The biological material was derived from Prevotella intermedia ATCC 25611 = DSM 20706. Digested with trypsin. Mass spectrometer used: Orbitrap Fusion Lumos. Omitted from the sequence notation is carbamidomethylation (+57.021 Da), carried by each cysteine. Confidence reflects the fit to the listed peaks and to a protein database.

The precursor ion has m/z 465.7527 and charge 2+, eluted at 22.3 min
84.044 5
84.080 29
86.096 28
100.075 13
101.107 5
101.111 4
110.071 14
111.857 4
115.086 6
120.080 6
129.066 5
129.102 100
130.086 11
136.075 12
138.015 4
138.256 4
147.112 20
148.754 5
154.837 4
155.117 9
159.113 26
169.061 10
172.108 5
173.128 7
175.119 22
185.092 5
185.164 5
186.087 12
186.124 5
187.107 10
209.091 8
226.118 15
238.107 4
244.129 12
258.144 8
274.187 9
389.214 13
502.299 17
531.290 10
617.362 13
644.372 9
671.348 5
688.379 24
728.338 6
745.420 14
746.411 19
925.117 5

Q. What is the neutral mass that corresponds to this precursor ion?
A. 929.491 Da, found by subtracting 1.00728 from the m/z and multiplying the difference by 2.

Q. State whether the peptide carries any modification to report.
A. Modifications to report: none.

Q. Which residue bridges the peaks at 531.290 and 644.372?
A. A gap of 113.082 fits leucine or isoleucine (L/I), residue mass 113.084.

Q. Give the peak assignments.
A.
m/z 175.119: y1
m/z 274.187: y2
m/z 531.290: y4
m/z 644.372: y5
m/z 745.420: y6
m/z 186.087: b2
m/z 169.061: b2-NH3
m/z 84.044: E-H2O immonium
m/z 86.096: L/I immonium

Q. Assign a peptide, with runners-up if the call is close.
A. GQTLQEVR
Estimated confidence: 99%

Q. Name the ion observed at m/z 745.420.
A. That peak, m/z 745.420, is y6: the last 6 residues (TLQEVR), charge 1+.

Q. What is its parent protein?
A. Peptidase M16 (CTM58_01135, A0A2M8TSA9), residues 395 to 402 (shared; other genes: 12).

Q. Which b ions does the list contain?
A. b2.